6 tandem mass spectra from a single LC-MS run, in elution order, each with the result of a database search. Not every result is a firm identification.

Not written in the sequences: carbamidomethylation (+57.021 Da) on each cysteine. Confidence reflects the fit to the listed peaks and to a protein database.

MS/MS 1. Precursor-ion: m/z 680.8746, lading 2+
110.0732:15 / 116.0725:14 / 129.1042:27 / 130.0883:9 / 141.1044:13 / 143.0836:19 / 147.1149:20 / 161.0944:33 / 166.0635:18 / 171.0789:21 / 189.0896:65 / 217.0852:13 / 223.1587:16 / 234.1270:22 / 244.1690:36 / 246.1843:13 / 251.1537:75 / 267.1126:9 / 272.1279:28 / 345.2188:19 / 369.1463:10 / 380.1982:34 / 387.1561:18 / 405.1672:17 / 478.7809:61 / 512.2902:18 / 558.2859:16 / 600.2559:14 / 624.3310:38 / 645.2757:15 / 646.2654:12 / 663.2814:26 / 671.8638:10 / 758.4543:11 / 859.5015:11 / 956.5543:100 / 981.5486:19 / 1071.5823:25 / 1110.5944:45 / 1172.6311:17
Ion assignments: y1 +K 147.1149, y2 +V 246.1843, y4 +HE 512.2902, y8 981.5486, y9 +E 1110.5944, y10++ +H 624.3310, b2 +LH 251.1537, b3 +E 380.1982, b9++ 558.2859, y1-H2O 129.1042, y1-NH3 130.0883, a2 223.1587, parent-H2O++ 671.8638, imm(H) 110.0732
Match: LHELQLDHEVK - 0.99
Precursor error: +14.7 ppm
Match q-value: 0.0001
Organism: Brochothrix thermosphacta
Observed mass: 1359.735 Da

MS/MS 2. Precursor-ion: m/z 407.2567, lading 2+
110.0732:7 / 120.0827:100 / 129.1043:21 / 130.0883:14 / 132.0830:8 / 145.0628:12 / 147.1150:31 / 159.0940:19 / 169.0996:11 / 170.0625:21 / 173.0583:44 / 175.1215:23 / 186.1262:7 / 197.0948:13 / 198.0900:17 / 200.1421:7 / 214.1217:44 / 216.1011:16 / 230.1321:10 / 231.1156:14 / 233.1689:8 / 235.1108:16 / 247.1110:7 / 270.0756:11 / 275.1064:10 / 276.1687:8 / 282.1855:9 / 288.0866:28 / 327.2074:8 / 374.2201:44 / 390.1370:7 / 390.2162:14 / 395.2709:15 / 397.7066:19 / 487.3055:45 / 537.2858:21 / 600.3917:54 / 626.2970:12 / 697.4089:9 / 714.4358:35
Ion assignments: y1 +R 175.1215, y3 +QA 374.2201, y4 +I 487.3055, y5 +L 600.3917, y6 +N 714.4358, b2 +VN 214.1217, b3 +L 327.2074, y6-NH3 697.4089, b2-NH3 197.0948, a2 186.1262
Match: VNLIQAR - 0.99
Precursor error: +14.7 ppm
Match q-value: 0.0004
Organism: Brochothrix thermosphacta
Observed mass: 812.499 Da

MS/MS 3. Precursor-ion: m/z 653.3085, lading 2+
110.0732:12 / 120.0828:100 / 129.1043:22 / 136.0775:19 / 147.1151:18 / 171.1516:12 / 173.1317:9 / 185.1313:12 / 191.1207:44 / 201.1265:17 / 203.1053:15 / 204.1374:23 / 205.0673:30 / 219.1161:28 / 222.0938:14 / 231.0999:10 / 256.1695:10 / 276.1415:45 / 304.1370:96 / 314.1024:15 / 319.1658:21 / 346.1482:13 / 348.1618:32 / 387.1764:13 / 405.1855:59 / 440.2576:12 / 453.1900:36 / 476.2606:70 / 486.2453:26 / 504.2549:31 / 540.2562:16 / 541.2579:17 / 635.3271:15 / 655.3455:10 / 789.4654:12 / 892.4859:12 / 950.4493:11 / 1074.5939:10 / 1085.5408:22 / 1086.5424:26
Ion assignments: y1 +K 147.1151, imm(Y) 136.0775
Match: TLMM[+15.9949]M[+15.9949]GYTPTK - 0.30 or TLM[+15.9949]M[+15.9949]MGYTPTK - 0.10 or TLM[+15.9949]MM[+15.9949]GYTPTK - 0.10
Observed mass: 1304.602 Da

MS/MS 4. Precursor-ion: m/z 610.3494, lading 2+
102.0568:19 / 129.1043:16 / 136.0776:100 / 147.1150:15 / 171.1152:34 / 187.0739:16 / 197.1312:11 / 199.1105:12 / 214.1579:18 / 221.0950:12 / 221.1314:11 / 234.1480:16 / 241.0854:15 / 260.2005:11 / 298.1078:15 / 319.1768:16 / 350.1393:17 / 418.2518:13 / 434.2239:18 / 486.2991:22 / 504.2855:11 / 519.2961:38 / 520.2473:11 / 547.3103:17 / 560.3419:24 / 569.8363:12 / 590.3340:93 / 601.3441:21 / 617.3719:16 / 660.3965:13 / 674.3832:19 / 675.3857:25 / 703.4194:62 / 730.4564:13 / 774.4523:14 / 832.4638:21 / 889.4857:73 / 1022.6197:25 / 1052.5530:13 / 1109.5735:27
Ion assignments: y1 +K 147.1150, y2 +S 234.1480, y5 +NGV 504.2855, y6 +I 617.3719, y7 +I 730.4564, y1-H2O 129.1043, a2 214.1579, parent-H2O++ 601.3441
Match: QLTM[+15.9949]IINGVSK - 0.90
Precursor error: +16.4 ppm
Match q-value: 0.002
Organism: Brochothrix thermosphacta
Observed mass: 1218.684 Da

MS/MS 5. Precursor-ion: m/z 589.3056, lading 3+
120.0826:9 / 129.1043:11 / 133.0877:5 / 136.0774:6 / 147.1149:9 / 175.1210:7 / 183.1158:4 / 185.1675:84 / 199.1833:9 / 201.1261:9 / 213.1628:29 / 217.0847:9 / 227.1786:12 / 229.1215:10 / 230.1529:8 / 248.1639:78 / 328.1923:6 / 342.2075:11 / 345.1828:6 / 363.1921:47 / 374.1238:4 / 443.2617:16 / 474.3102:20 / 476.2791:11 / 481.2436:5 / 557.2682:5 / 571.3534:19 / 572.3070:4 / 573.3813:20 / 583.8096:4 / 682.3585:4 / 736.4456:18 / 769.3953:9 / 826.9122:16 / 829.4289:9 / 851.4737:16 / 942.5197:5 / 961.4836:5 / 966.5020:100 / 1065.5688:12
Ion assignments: y1 +K 147.1149, y5 682.3585, y6 +F 829.4289, y7 +I 942.5197, y9++ +SH 583.8096, y12++ +EEI 769.3953, y13++ +D 826.9122, b2 +ID 229.1215, y1-H2O 129.1043, a2 201.1261, imm(F) 120.0826, imm(Y) 136.0774
Match: IDEEISHIFSEYRK - 0.90
Precursor error: +15.1 ppm
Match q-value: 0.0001
Observed mass: 1764.895 Da
Looks chimeric with: LVDDYVSVIR [z=2] - y1 175.1210, b2 213.1628, b3 328.1923, y4 474.3102, y5 573.3813, y6 736.4456, y7 851.4737, y8 966.5020, y9 1065.5688

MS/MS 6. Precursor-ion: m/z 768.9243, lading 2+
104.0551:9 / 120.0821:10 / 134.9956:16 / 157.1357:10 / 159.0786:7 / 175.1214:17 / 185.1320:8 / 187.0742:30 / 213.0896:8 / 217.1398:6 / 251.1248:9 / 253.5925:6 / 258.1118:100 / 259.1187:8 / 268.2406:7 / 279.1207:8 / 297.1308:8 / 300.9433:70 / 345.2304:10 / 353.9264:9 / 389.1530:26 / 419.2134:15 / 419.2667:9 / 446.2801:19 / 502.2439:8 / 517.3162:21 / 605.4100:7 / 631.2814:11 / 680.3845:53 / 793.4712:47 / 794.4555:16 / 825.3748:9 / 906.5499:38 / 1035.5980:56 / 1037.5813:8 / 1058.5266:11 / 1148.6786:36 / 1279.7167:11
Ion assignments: y1 +R 175.1214, y3 +GL 345.2304, y4 +T 446.2801, y5 +A 517.3162, y6 +Y 680.3845, y7 +L 793.4712, y8 +L 906.5499, y9 +E 1035.5980, y10 +L 1148.6786, y11 +M 1279.7167, b2 +DA 187.0742, b3 +A 258.1118, b4 +M 389.1530, b5 +L 502.2439, b6 +E 631.2814, a2 159.0786, imm(M) 104.0551
Match: DAAMLELLYATGLR - 0.90
Precursor error: +21.0 ppm
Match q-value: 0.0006
Observed mass: 1535.834 Da

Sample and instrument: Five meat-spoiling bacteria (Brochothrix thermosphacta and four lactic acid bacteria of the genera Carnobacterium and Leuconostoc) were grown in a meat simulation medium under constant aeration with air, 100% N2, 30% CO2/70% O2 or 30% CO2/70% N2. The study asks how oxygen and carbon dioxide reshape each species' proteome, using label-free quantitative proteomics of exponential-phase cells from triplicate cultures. Sample conditions: material: bacterial cells; medium: meat simulation medium; time: exponential growth phase. Proteins were subjected to digestion with trypsin. How were the spectra acquired? On Q Exactive HF-X, using HCD.